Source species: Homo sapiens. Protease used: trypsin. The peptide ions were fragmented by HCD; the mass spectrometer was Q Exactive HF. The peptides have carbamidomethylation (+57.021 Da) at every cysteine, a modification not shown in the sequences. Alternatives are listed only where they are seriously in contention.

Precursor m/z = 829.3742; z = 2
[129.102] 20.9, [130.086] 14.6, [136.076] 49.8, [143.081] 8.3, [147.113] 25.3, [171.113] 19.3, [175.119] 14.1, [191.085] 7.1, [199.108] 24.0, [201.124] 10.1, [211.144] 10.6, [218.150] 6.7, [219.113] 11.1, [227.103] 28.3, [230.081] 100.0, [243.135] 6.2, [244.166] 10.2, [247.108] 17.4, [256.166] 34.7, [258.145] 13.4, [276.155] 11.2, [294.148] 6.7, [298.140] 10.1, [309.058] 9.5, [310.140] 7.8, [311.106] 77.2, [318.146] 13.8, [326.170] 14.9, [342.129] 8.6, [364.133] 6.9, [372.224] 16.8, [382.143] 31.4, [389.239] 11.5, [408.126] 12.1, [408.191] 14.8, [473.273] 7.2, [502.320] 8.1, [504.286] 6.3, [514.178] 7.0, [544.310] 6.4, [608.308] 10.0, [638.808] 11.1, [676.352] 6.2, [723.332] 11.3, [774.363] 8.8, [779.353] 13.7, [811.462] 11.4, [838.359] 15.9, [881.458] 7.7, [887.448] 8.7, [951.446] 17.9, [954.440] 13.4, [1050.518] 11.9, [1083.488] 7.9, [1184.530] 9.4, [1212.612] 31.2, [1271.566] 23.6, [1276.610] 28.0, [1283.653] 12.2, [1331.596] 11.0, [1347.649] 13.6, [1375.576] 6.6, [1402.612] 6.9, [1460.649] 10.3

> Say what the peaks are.
129.102 is y1-H2O | 130.086 is y1-NH3 | 136.076 is immonium Y | 147.113 is y1 | 247.108 is b2-CH4SO | 294.148 is y2 | 298.140 is internal-APE | 311.106 is b2 | 318.146 is b3-CH4SO | 326.170 is internal-PEV | 364.133 is b3-H2O | 382.143 is b3 | 408.191 is y3 | 544.310 is y5-CH4SO | 608.308 is y5 | 638.808 is y11++ | 723.332 is y6 | 774.363 is y7-CH4SO | 838.359 is y7 | 887.448 is y8-CH4SO | 951.446 is y8 | 1050.518 is y9 | 1212.612 is y11-CH4SO | 1276.610 is y11 | 1283.653 is y12-CH4SO | 1347.649 is y12

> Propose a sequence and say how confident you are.
- YM[Oxidation]APEVLDDSINM[Oxidation]K, probability 99%

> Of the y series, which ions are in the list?
y1, y2, y3, y5, y6, y7, y8, y9, y11 and y12.

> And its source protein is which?
TGF-beta receptor type-1 (TGFBR1, P36897), residues 378 to 391.

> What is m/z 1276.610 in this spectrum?
That peak, m/z 1276.610, is y11: the last 11 residues (PEVLDDSINMK), charge 1+.